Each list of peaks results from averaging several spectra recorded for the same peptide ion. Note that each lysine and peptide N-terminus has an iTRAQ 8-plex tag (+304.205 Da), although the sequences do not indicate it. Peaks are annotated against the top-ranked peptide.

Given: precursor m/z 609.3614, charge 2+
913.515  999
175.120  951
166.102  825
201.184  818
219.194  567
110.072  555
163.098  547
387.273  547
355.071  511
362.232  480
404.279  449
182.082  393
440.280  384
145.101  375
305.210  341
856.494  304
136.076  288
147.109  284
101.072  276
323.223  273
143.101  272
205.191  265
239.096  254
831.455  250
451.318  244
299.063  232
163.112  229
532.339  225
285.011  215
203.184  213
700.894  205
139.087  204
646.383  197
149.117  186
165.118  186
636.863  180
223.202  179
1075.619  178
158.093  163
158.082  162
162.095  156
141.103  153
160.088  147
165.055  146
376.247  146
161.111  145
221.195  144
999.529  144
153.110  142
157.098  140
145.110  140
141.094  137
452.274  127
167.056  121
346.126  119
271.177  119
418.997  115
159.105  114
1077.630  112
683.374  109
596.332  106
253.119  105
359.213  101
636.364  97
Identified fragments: 175.12 y1 | 387.27 y3 | 856.49 y8 | 362.23 b1 | 831.46 b6 | 158.09 y1-17 | 271.18 y2-17 | 305.21 intact tag
Interpretation: GPGSLDVLR
Confidence in the match: probable
Formula: C46[13C]7H92N15[15N]O16
Explained intensity: 18%
Bonds covered: 3 of 8
From protein: Bis(5'-nucleosyl)-tetraphosphatase [symmetrical] (apaH, P05637)
Protein's organism: Escherichia coli
Residues whose order the peaks leave open: P2-D6, V7-L8

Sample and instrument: Sample source (organism): Escherichia coli. Frag. method: HCD.